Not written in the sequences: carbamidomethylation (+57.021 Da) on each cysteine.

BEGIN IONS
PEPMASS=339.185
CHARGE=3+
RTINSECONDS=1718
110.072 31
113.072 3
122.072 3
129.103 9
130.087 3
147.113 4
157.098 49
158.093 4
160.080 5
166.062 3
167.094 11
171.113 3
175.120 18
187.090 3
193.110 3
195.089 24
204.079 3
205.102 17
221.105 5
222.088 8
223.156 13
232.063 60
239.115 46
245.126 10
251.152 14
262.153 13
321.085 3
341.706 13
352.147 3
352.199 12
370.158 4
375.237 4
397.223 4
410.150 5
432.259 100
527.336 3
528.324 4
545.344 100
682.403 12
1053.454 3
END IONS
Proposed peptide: TMTHLGISR
Confidence in the match: very high, 99%
Modified residues: none | Chemical formula: C42H74N14O13S | Monoisotopic mass: 1014.5280 Da | Matched intensity: 67% | Bonds covered: 6 of 8 | Protein match: CREB-regulated transcription coactivator 2 (CRTC2, Q53ET0) | Precursor neutral mass: 1014.533 Da | Stretches of unproven order: T1-T3
Assigned peaks: [(110.072, "imm. H"), (158.093, "y1-NH3"), (171.113, "int LG"), (175.120, "y1"), (205.102, "a2"), (221.105, "int TH-H2O"), (223.156, "int HL-CO"), (239.115, "int TH"), (245.126, "y2-NH3"), (251.152, "int HL"), (262.153, "y2"), (341.706, "y6 2+"), (352.147, "int MTH-H2O"), (352.199, "int THL"), (370.158, "int MTH"), (375.237, "y3"), (432.259, "y4"), (527.336, "y5-H2O"), (545.344, "y5"), (682.403, "y6")]

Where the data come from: organism=Homo sapiens. Which fragmentation method? HCD.